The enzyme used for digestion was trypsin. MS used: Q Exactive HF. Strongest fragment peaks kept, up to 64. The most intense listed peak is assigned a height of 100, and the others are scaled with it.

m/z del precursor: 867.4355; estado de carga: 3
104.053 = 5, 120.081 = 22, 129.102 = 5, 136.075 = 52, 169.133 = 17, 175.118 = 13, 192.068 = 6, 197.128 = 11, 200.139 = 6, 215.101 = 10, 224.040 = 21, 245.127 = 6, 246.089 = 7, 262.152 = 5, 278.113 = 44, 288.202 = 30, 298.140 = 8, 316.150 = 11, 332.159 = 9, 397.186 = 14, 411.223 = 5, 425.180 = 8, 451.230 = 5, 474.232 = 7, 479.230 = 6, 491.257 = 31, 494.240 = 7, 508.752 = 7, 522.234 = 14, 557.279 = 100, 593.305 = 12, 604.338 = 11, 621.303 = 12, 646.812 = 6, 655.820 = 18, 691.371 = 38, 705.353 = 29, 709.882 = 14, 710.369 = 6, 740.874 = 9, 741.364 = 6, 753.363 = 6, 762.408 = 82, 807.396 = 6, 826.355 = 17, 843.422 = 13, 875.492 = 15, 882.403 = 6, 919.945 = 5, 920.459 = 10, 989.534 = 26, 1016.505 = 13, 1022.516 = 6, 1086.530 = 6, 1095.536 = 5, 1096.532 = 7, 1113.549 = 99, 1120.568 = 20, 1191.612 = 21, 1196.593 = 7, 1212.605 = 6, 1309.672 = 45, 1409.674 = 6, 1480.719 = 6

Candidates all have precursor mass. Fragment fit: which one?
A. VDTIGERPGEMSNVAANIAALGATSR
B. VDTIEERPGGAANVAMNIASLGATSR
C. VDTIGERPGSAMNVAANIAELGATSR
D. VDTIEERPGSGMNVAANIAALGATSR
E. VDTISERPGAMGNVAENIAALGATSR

B; VDTIEERPGGAANVAMNIASLGATSR. How many b and y ions match? 7 for A, 21 for B, 7 for C, 8 for D and 7 for E.

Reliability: 90%
Peak identities: 175.12 y1 | 262.15 y2 | 491.26 y5 | 604.34 y6 | 691.37 y7 | 762.41 y8 | 875.49 y9 | 989.53 y10 | 1120.57 y11 | 1191.61 y12 | 1086.53 y22(2+) | 215.10 b2 | 316.15 b3 | 843.42 b7 | 1196.59 b12 | 655.82 b13(2+) | 1409.67 b14 | 705.35 b14(2+) | 1480.72 b15 | 740.87 b15(2+) | 919.95 b18(2+) | 245.13 y2-NH3 | 474.23 y5-NH3 | 298.14 b3-H2O | 411.22 b4-H2O | 646.81 b13-H2O(2+) | 104.05 M immonium
Likely co-fragmented peptide: GGYFPVPPVDSSQDIR, charge 2, m/z 867.43; its peaks: 278.11 b3 | 288.20 y2 | 425.18 b4 | 522.23 b5 | 621.30 b6 | 1113.55 y10 | 1309.67 y12